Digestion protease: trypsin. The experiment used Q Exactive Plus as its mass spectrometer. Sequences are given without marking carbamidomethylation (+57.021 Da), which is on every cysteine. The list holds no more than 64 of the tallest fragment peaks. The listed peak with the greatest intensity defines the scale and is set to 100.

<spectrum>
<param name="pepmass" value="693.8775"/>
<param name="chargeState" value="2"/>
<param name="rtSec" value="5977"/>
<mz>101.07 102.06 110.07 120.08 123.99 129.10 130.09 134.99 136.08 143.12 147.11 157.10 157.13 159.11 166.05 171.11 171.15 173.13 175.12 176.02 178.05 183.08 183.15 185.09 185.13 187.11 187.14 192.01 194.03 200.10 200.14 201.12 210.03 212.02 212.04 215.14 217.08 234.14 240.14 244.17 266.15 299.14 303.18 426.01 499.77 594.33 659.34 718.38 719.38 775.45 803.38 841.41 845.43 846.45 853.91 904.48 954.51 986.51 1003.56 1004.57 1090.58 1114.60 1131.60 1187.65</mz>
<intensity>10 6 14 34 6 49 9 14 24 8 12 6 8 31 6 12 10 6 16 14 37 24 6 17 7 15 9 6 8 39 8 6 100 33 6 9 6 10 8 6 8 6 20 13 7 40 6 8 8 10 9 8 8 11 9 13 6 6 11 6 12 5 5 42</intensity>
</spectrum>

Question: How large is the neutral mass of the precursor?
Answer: With 1.00728 as the proton mass, (m/z − 1.00728) × 2 = 1385.740 Da.

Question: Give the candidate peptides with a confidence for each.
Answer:
#1 AQPSVESLEVLSK [confident, 99%]

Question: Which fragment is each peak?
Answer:
* 101.07 = Q immonium
* 102.06 = E immonium
* 129.10 = y1-H2O
* 130.09 = y1-NH3
* 147.11 = y1
* 183.08 = b2-NH3
* 200.10 = b2
* 234.14 = y2
* 594.33 = y11++
* 775.45 = y7
* 904.48 = y8
* 1003.56 = y9
* 1090.58 = y10
* 1187.65 = y11

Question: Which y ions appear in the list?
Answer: y1, y2, y7, y8, y9, y10 and y11.

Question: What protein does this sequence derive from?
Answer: Monodehydroascorbate reductase 2 (MDAR2, Q93WJ8), residues 414 to 426; number of other genes with the same peptide: 2.

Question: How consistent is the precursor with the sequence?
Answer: Expected m/z 693.8774; deviation +0.2 ppm.

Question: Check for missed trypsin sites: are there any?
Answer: Missed cleavages: none.